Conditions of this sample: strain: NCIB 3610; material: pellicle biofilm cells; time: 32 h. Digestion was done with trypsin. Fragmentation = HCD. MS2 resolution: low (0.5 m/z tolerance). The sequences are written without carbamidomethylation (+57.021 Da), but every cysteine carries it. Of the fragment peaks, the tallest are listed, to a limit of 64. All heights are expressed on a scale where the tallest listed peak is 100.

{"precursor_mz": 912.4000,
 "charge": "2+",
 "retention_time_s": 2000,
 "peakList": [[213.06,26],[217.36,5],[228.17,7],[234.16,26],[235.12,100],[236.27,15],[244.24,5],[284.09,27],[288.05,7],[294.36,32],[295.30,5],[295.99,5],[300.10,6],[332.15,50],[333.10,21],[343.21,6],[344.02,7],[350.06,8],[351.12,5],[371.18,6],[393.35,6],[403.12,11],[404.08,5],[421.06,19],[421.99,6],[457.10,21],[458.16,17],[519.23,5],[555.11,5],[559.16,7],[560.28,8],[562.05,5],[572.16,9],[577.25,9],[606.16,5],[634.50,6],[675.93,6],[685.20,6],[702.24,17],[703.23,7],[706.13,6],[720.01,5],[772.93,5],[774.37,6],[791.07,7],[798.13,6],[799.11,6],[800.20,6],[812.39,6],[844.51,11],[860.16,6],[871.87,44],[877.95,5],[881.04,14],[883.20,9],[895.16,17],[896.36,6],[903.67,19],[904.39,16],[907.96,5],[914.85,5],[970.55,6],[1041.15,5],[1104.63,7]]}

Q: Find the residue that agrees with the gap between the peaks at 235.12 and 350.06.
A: Gap of 114.94 observed, consistent with residue mass 115.03 for aspartate (D).

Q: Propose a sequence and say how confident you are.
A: HPDAPSDASM(+15.99)NLDYFK [almost certain]

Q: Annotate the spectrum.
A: b2 at 235.12 | b3-H2O at 332.15 | b3 at 350.06 | b4-H2O at 403.12 | b4 at 421.06 | b4+i at 421.99 | y3 at 457.10 | y4-NH3 at 555.11 | y4 at 572.16 | a6 at 577.25 | y5 at 685.20 | b7-H2O at 702.24

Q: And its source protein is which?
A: N-acetyl-S-(2-succino)cysteine monooxygenase (scmK, P54950), residues 26 to 41.

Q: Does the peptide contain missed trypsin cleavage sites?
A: No.

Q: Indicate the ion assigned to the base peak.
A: The m/z 235.12 peak is b2, meaning the first 2 residues (HP), charge 1+.

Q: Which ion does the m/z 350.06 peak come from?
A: The peak at m/z 350.06 is assigned to b3, which represents the first 3 residues (HPD), charge 1+.